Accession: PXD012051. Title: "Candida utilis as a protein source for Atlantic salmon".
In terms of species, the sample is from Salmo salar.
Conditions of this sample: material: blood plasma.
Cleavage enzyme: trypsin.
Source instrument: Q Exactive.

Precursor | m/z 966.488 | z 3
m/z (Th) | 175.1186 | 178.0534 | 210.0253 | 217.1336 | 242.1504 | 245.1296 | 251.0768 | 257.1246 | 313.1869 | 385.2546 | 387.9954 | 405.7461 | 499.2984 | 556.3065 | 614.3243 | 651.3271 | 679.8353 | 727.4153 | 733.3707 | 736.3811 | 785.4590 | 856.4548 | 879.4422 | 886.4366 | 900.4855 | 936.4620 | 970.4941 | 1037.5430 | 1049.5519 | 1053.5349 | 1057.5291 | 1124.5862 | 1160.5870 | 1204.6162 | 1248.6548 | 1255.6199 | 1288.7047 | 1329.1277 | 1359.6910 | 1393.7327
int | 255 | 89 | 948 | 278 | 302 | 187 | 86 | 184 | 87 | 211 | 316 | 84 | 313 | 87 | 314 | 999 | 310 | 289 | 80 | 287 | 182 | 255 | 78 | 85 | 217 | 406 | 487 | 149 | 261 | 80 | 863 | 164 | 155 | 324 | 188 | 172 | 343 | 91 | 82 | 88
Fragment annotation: 175.1186 = y1, 242.1504 = b2, 313.1869 = b3, 785.4590 = y7, 900.4855 = y8, 1037.5430 = y9, 1057.5291 = b9, 1124.5862 = y10, 1255.6199 = y11
Likeliest peptide: LQAQLEDKMSQLEQMSHDNGNLVLR
Probability correct: 90%
Molecular formula: C120H201N37O42S2
Theoretical neutral mass: 2896.4171 Da
Intensity explained: 23%
Bonds covered: 9 of 24
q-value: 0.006
Taxon: Salmo salar
Stretches of unproven order: L1-Q2, Q4-M9, S10-Q14, N19-L24